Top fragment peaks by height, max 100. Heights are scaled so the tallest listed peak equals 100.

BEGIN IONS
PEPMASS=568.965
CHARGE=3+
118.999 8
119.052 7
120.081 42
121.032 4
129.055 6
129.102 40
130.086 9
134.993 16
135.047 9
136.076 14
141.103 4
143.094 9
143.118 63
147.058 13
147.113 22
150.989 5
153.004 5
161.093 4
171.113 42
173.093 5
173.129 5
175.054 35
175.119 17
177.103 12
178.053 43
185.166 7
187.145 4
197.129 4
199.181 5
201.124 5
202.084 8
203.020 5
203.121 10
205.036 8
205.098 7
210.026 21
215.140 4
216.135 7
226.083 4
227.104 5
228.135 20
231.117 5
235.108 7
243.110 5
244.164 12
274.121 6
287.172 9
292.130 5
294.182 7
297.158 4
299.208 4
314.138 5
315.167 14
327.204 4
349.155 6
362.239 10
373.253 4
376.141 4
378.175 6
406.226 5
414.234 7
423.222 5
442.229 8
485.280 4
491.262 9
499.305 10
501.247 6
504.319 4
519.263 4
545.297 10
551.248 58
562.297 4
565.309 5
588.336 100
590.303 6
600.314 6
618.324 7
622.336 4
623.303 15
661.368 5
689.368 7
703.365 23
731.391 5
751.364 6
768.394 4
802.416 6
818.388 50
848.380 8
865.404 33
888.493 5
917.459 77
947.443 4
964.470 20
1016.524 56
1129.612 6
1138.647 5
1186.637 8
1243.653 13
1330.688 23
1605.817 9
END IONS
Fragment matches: 588.336 = y5, 917.459 = y8, 143.118 = a2, 1016.524 = y9, 818.388 = y7, 120.081 = immonium F, 171.113 = b2, 129.102 = y1-H2O, 703.365 = y6, 1330.688 = y13, 147.113 = y1, 228.135 = b3, 315.167 = int SGGL, 1243.653 = y12, 177.103 = int GF-CO, 362.239 = y3, 130.086 = y1-NH3, 491.262 = a6, 1605.817 = y16, 202.084 = int SGG, 1186.637 = y11, 442.229 = int PESK, 205.098 = int GF, 689.368 = b8, 216.135 = int SK, 235.108 = int FS, 501.247 = b6-H2O, 1129.612 = y10, 274.121 = int GFS-H2O, 314.138 = int PES, 227.104 = int PE, 661.368 = a8, 292.130 = int GFS, 565.309 = y10++, 327.204 = int GGLV, 622.336 = y12++, 519.263 = b6
Best match: VAGFSGGLVVDDPESKK
Confidence: 99%
Next best: n/a
Molecular formula: C75H121N19O26
Bonds covered: 14 of 16
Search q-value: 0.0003
Protein match: 18S rRNA (guanine(1575)-N(7))-methyltransferase (BUD23, P25627)
Species: Saccharomyces cerevisiae
Residues whose order the peaks leave open: P13-E14, S15-K16

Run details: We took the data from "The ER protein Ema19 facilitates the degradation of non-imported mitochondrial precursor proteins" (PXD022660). Species in the dataset: Chlamydomonas reinhardtii and Saccharomyces cerevisiae. Sample conditions: material: cell lysate; medium: full medium with 2% glucose; extract: GFP-Trap co-immunoprecipitation, on-bead tryptic digest. Digested with trypsin. Acquisition instrument: Q Exactive HF. Note that fragments of known charge are reported as if singly charged.